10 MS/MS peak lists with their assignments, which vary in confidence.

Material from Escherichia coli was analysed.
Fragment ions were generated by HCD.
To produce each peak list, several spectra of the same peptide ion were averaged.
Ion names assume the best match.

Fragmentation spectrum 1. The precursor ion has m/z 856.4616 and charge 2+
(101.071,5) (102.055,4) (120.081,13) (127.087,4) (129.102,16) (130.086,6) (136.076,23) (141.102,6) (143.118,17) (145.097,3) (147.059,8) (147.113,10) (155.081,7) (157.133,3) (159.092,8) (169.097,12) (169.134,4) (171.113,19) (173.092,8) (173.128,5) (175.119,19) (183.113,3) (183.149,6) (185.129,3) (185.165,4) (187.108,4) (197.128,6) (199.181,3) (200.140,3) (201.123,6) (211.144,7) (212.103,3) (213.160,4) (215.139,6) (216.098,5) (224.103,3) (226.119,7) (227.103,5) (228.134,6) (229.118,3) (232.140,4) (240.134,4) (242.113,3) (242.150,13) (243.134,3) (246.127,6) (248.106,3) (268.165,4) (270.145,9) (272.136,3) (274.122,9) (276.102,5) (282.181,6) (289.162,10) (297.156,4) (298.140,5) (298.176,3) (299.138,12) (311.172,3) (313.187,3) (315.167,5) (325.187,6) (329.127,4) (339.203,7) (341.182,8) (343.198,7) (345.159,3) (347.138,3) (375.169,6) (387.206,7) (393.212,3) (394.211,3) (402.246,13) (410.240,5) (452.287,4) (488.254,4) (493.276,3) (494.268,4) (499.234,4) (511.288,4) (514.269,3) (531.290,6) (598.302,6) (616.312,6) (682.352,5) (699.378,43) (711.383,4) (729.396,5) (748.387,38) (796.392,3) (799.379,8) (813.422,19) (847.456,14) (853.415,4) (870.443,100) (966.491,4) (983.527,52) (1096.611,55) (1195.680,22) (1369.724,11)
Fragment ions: 175.119 -> y1 | 289.162 -> y2 | 402.246 -> y3 | 531.290 -> y4 | 699.378 -> y6 | 813.422 -> y7 | 870.443 -> y8 | 983.527 -> y9 | 1096.611 -> y10 | 1195.680 -> y11 | 1369.724 -> y12 | 171.113 -> b2 | 242.150 -> b3 | 343.198 -> b4 | 616.312 -> b6 | 729.396 -> b7 | 272.136 -> y2-NH3 | 682.352 -> y6-NH3 | 796.392 -> y7-NH3 | 853.415 -> y8-NH3 | 325.187 -> b4-H2O | 499.234 -> b5-H2O | 598.302 -> b6-H2O | 711.383 -> b7-H2O | 143.118 -> a2 | 847.456 -> precursor-H2O(2+) | 141.102 -> internal PA-CO | 145.097 -> internal AT-CO | 155.081 -> internal AT-H2O | 157.133 -> internal IA-CO | 169.097 -> internal PA | 173.092 -> internal AT | 185.129 -> internal IA | 185.165 -> internal VL-CO | 200.140 -> internal IN-CO | 212.103 -> internal NP | 213.160 -> internal VL | 215.139 -> internal EI-CO | 228.134 -> internal IN | 243.134 -> internal EI | 246.127 -> internal C(pam)V-CO | 248.106 -> internal TC(pam)-CO | 274.122 -> internal C(pam)V | 276.102 -> internal TC(pam) | 298.140 -> internal PAE | 329.127 -> internal ATC(pam)-H2O | 347.138 -> internal ATC(pam) | 375.169 -> internal TC(pam)V | 387.206 -> internal C(pam)VL | 488.254 -> internal TC(pam)VL | 102.055 -> imm E
Sequence: GIATC(pam)VLLGNPAEINR
Match confidence: very strong
Modifications: propionamide on C5
Organism: Escherichia coli

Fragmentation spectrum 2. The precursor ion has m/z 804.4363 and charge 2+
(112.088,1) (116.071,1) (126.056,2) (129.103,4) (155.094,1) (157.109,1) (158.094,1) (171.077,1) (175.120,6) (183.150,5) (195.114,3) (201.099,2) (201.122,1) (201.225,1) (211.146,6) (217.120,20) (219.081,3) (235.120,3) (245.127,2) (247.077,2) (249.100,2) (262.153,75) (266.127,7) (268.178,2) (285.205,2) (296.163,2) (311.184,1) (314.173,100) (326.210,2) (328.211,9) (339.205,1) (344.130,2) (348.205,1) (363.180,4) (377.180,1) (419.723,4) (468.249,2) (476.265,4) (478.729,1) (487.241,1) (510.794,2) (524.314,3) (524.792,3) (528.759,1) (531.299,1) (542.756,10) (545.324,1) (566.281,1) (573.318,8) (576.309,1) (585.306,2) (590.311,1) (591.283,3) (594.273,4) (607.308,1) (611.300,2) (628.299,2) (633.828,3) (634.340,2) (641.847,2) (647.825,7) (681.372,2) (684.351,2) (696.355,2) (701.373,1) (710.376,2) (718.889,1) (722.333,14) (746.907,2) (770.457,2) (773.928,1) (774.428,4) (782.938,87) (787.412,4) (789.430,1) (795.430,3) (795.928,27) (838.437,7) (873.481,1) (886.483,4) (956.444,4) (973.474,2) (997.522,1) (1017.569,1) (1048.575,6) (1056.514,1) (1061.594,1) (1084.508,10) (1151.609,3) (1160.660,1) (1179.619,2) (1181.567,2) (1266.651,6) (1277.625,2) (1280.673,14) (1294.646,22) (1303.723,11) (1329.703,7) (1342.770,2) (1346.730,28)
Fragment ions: 175.120 -> y1 | 262.153 -> y2 | 377.180 -> y3 | 873.481 -> y8 | 1280.673 -> y11 | 328.211 -> b2 | 1061.594 -> b8 | 531.299 -> b8(2+) | 1160.660 -> b9 | 1346.730 -> b11 | 157.109 -> y1-H2O | 158.094 -> y1-NH3 | 245.127 -> y2-NH3 | 311.184 -> b2-NH3 | 1329.703 -> b11-NH3 | 795.430 -> precursor-H2O(2+) | 795.928 -> precursor-NH3(2+) | 607.308 -> internal R(carb)PFY | 112.088 -> imm R-NH3
Sequence: KR(carb)PFYQVVVADSR
Match confidence: very strong
Modifications: carbamylation on R2
Organism: Escherichia coli

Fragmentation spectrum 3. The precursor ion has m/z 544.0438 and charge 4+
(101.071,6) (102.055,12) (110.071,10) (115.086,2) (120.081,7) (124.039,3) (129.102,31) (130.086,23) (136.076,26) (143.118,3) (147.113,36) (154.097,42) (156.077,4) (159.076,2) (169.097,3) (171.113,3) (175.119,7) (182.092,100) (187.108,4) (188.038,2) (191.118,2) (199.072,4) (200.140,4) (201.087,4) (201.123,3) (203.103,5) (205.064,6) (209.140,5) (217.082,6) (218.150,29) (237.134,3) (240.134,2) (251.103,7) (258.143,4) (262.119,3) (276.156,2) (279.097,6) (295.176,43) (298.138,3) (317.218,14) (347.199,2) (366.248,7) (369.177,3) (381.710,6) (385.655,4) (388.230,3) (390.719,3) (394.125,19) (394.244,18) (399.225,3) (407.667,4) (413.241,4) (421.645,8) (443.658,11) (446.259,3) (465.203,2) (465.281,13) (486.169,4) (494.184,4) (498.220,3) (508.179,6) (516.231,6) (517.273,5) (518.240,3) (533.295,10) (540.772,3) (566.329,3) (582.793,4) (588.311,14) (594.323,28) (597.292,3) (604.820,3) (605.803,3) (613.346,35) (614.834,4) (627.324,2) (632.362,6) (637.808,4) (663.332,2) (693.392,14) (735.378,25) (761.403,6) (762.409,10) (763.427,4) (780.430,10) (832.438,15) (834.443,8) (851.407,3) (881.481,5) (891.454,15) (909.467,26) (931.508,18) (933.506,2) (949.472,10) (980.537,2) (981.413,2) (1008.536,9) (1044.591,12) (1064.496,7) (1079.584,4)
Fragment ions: 147.113 -> y1 | 218.150 -> y2 | 317.218 -> y3 | 446.259 -> y4 | 533.295 -> y5 | 632.362 -> y6 | 761.403 -> y7 | 832.438 -> y8 | 931.508 -> y9 | 1044.591 -> y10 | 129.102 -> y1-H2O | 130.086 -> y1-NH3 | 200.140 -> y2-H2O | 201.123 -> y2-NH3 | 258.143 -> y5-H2O(2+) | 613.346 -> y12-H2O(2+) | 399.225 -> internal VAEV | 413.241 -> internal IVAE | 101.071 -> imm Q | 102.055 -> imm E
Sequence: M(ox)ALNLQDKQAIVAEVSEVAK
Match confidence: very strong
Modifications: oxidation on M1
Organism: Escherichia coli

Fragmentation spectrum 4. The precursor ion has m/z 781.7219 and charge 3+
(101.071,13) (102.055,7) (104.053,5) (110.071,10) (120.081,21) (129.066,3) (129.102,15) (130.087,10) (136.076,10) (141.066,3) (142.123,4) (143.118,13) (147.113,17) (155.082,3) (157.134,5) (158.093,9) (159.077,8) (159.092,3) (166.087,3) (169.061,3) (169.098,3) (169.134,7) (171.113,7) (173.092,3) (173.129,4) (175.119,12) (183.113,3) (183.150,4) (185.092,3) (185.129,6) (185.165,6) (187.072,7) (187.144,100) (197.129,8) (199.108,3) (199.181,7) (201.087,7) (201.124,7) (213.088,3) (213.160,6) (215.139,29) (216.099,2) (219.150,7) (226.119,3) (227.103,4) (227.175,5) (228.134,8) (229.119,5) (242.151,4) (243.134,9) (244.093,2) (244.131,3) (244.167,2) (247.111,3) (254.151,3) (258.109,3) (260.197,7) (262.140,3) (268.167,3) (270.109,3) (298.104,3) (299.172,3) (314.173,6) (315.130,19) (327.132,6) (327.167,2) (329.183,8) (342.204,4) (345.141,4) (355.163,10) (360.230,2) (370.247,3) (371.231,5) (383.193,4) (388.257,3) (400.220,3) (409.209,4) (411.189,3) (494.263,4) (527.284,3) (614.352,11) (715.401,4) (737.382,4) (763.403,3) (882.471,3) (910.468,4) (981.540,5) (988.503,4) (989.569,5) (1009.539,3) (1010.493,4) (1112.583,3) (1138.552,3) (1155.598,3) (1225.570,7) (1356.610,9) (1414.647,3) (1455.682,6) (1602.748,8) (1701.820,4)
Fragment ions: 147.113 -> y1 | 260.197 -> y2 | 388.257 -> y3 | 614.352 -> y5 | 715.401 -> y6 | 1225.570 -> y11 | 1356.610 -> y12 | 1455.682 -> y13 | 1602.748 -> y14 | 1701.820 -> y15 | 215.139 -> b2 | 329.183 -> b3 | 400.220 -> b4 | 129.102 -> y1-H2O | 130.087 -> y1-NH3 | 370.247 -> y3-H2O | 371.231 -> y3-NH3 | 197.129 -> b2-H2O | 383.193 -> b4-NH3 | 187.144 -> a2 | 141.066 -> internal GT-H2O | 159.077 -> internal GT | 171.113 -> internal TP-CO | 173.092 -> internal AE-CO | 185.165 -> internal IV-CO | 199.108 -> internal TP | 201.087 -> internal AE | 213.160 -> internal IV | 216.099 -> internal SQ | 227.103 -> internal PE | 228.134 -> internal LN | 242.151 -> internal QL | 243.134 -> internal EI | 258.109 -> internal EQ | 299.172 -> internal LNA | 314.173 -> internal AEI | 315.130 -> internal NAE | 342.204 -> internal EIV | 355.163 -> internal PEQ | 360.230 -> internal IVF | 101.071 -> imm Q | 102.055 -> imm E | 104.053 -> imm M | 120.081 -> imm F
Sequence: TLNAEIVFVMSQGTDTPEQLK, carrying a sodium ion in place of a proton (+21.982 Da) at an undetermined site
Match confidence: very strong
Organism: Escherichia coli

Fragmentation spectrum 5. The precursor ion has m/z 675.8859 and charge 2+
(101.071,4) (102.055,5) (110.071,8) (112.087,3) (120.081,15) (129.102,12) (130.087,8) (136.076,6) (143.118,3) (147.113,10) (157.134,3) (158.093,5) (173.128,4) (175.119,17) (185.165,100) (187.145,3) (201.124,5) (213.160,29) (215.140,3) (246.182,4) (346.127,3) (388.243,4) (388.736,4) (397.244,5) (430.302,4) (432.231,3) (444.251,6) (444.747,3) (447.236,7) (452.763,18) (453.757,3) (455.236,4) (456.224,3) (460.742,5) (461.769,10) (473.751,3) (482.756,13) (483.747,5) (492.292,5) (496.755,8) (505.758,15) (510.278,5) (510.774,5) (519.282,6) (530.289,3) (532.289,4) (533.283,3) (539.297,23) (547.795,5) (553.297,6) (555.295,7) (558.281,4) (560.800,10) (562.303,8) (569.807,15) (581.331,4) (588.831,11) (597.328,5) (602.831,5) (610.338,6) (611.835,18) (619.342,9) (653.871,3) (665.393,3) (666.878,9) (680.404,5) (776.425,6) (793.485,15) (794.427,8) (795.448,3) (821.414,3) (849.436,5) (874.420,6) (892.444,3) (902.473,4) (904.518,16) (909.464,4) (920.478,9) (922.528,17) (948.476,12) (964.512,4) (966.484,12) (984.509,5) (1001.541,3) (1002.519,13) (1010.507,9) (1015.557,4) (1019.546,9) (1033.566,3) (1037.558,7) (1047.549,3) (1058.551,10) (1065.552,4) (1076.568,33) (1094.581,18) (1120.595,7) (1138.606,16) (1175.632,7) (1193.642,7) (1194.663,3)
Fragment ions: 147.113 -> y1 | 246.182 -> y2 | 430.302 -> y4 | 922.528 -> y8 | 461.769 -> y8(2+) | 1037.558 -> y9 | 519.282 -> y9(2+) | 1138.606 -> y10 | 569.807 -> y10(2+) | 619.342 -> y11(2+) | 213.160 -> b2 | 129.102 -> y1-H2O | 130.087 -> y1-NH3 | 904.518 -> y8-H2O | 452.763 -> y8-H2O(2+) | 1019.546 -> y9-H2O | 510.278 -> y9-H2O(2+) | 510.774 -> y9-NH3(2+) | 1120.595 -> y10-H2O | 560.800 -> y10-H2O(2+) | 610.338 -> y11-H2O(2+) | 185.165 -> a2 | 666.878 -> precursor-H2O(2+)
Sequence: LVTDELVIALVK with a potassium ion in place of a proton (+37.956 Da) (unlocalised)
Match confidence: very strong
Organism: Escherichia coli

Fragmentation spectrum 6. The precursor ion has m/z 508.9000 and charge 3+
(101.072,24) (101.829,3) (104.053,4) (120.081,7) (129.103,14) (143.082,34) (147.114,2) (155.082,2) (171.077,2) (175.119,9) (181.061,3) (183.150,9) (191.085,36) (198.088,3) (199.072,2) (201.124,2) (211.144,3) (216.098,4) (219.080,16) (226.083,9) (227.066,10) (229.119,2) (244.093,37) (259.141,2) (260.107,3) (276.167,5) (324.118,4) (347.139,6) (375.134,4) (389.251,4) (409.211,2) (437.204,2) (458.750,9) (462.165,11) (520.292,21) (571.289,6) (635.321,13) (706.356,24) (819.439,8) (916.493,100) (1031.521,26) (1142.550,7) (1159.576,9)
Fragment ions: 175.119 -> y1 | 276.167 -> y2 | 389.251 -> y3 | 520.292 -> y4 | 635.321 -> y5 | 706.356 -> y6 | 819.439 -> y7 | 916.493 -> y8 | 458.750 -> y8(2+) | 1031.521 -> y9 | 1159.576 -> y10 | 219.080 -> b2 | 259.141 -> y2-NH3 | 1142.550 -> y10-NH3 | 571.289 -> y10-H2O(2+) | 191.085 -> a2 | 183.150 -> internal PI-CO | 211.144 -> internal PI | 216.098 -> internal QD-CO | 244.093 -> internal QD | 101.072 -> imm Q | 104.053 -> imm M
Sequence: MSM(ox)QDPIADMLTR
Match confidence: strong
Close rivals: M(ox)SMQDPIADMLTR - very weak
Too few site-determining ions to place the modification firmly.
Modifications: oxidation on M3
Organism: Escherichia coli

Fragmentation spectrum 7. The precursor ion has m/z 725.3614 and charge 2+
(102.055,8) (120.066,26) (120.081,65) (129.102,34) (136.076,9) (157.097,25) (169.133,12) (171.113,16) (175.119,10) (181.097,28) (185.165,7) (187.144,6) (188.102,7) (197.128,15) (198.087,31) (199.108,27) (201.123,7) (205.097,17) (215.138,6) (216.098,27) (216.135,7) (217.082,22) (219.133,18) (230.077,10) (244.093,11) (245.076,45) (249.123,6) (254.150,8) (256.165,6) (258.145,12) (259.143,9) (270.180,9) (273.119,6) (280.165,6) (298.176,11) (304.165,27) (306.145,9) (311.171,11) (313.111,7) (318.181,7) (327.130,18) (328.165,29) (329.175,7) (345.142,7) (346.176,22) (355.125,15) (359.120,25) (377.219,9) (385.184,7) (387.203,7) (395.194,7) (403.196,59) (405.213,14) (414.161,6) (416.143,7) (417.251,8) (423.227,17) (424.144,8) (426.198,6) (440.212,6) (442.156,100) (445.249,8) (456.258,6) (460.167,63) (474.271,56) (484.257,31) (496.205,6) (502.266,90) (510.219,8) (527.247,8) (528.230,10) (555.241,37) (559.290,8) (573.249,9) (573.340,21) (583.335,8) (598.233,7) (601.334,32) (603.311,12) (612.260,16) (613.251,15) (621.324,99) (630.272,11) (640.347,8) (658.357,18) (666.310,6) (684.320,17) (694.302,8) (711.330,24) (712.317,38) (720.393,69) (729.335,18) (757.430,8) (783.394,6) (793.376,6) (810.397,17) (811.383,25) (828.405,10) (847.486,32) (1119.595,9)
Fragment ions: 175.119 -> y1 | 847.486 -> y7 | 1119.595 -> y10 | 230.077 -> b2 | 313.111 -> b3-H2O | 120.081 -> imm F
Sequence: (carb)-DATGNTPFMLIAR
Match confidence: strong
Modifications: carbamylation on the N-terminus
Organism: Escherichia coli

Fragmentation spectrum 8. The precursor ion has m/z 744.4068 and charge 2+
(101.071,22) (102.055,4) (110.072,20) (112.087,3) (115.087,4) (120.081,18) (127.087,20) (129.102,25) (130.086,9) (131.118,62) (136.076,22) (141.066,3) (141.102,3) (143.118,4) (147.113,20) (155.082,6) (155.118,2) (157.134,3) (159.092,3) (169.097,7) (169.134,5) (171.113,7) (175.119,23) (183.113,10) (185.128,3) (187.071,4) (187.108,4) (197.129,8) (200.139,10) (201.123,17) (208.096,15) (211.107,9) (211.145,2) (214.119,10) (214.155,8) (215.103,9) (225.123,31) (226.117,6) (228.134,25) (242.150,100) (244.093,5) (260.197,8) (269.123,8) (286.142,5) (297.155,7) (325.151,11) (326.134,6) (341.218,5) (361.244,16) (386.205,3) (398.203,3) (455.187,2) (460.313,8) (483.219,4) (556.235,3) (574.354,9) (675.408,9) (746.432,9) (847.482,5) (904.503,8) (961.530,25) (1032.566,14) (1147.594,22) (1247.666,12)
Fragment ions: 147.113 -> y1 | 260.197 -> y2 | 361.244 -> y3 | 460.313 -> y4 | 574.354 -> y5 | 675.408 -> y6 | 847.482 -> y8 | 904.503 -> y9 | 961.530 -> y10 | 1032.566 -> y11 | 1147.594 -> y12 | 242.150 -> b2 | 341.218 -> b3 | 129.102 -> y1-H2O | 130.086 -> y1-NH3 | 225.123 -> b2-NH3 | 214.155 -> a2 | 244.093 -> internal DAG | 286.142 -> internal VDA | 386.205 -> internal ATNV | 101.071 -> imm Q
Sequence: LQVDAGGTATNVTLK
Match confidence: strong
Close rivals: LQVN(deam)AGGTATNVTLK - very weak
Modifications: none

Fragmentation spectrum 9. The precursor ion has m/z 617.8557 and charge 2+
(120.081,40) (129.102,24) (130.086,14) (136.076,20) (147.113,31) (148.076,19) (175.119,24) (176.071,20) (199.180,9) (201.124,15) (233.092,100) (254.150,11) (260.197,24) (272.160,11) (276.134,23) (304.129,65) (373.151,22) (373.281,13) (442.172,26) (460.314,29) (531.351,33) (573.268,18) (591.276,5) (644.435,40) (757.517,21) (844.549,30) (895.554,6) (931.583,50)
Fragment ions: 147.113 -> y1 | 260.197 -> y2 | 373.281 -> y3 | 460.314 -> y4 | 531.351 -> y5 | 644.435 -> y6 | 757.517 -> y7 | 844.549 -> y8 | 931.583 -> y9 | 176.071 -> b1 | 233.092 -> b2 | 304.129 -> b3 | 591.276 -> b6 | 129.102 -> y1-H2O | 130.086 -> y1-NH3 | 373.151 -> b4-H2O | 573.268 -> b6-H2O | 148.076 -> a1 | 276.134 -> a3 | 201.124 -> internal SL | 254.150 -> internal LAS-H2O | 272.160 -> internal LAS | 120.081 -> imm F
Sequence: (fo)-FGASSLLASLLK
Match confidence: very strong
Modifications: formylation on the N-terminus
Organism: Escherichia coli

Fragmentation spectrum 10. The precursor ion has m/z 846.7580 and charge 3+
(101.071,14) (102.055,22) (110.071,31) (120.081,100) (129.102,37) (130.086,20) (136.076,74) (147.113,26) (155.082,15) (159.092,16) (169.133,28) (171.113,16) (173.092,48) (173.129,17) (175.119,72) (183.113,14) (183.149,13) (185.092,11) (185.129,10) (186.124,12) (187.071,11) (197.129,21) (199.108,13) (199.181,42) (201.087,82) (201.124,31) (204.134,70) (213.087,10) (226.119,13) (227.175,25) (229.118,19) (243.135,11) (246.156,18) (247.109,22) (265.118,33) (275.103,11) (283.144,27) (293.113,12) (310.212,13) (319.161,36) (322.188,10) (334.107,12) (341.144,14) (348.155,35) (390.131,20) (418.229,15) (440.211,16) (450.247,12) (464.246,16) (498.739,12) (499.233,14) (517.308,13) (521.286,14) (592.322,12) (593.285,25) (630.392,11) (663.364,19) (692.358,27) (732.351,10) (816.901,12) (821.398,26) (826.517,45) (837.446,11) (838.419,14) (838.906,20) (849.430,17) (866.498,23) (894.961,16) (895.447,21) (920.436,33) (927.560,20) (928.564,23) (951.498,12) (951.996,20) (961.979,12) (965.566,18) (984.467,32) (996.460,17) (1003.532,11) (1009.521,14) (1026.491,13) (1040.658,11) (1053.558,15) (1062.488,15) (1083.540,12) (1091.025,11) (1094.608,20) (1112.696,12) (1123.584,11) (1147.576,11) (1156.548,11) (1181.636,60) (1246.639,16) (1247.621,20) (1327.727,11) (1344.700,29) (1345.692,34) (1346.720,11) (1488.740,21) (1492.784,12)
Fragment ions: 147.113 -> y1 | 204.134 -> y2 | 319.161 -> y3 | 418.229 -> y4 | 1094.608 -> y10 | 1181.636 -> y11 | 1344.700 -> y12 | 247.109 -> b2 | 129.102 -> y1-H2O | 130.086 -> y1-NH3 | 186.124 -> y2-H2O | 951.498 -> y17-NH3(2+) | 183.113 -> b2-CH4SO | 348.155 -> internal AEF | 101.071 -> imm Q | 102.055 -> imm E | 120.081 -> imm F | 136.076 -> imm Y | 951.996 -> y17-NH3(2+) M+1 | 1345.692 -> y12 M+1
Sequence: VM(ox)NMQVKAEFYSEVLTIVVDGK with a sodium ion in place of a proton (+21.982 Da); the site is not settled
Match confidence: moderate
Close rivals: VMNM(ox)QVKAEFYSEVLTIVVDGK, carrying a sodium ion in place of a proton (+21.982 Da) at an undetermined site - very weak
Too few site-determining ions to place the modification firmly.